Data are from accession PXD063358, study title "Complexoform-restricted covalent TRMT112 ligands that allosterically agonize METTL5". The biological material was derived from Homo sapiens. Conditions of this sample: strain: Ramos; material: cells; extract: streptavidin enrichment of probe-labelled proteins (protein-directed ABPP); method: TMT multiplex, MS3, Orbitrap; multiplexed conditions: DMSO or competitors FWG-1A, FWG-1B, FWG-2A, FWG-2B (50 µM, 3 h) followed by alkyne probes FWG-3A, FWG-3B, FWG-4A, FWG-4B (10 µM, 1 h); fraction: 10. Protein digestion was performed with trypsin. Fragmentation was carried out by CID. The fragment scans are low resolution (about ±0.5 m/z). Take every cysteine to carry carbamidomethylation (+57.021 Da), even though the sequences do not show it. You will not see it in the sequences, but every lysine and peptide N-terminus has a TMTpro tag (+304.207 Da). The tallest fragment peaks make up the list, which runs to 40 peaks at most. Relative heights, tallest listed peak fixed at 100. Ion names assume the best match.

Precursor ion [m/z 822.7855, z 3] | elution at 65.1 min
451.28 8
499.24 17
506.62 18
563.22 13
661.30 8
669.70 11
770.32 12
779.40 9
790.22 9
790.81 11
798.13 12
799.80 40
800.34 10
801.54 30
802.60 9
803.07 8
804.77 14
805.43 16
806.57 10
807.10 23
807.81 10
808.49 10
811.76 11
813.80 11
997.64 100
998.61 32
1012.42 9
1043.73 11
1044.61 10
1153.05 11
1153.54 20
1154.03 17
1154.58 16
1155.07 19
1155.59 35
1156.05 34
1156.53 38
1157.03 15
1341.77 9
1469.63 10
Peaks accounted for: {"y4": 801.54, "y6": 997.64, "y6²⁺": 499.24, "y10": 1341.77, "b4": 770.32, "b6": 1012.42, "b11": 1469.63, "y4 isotope": 802.60, "y6 isotope": 998.61}
ID: SCSMNQLSSGIPVPKPR
Conf.: 0.90
Other candidates: n/a
Chemical formula: C93[13C]14H182N26[15N]4O31S2
Theoretical neutral mass: 2465.3380 Da
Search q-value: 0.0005
Protein match: Stromal interaction molecule 2 (STIM2, Q9P246)
Location: 678-694
Neutral mass: 2465.335 Da
Residues whose order the peaks leave open: S1-M4, N5-Q6, S8-I11, P12-V13, P14-R17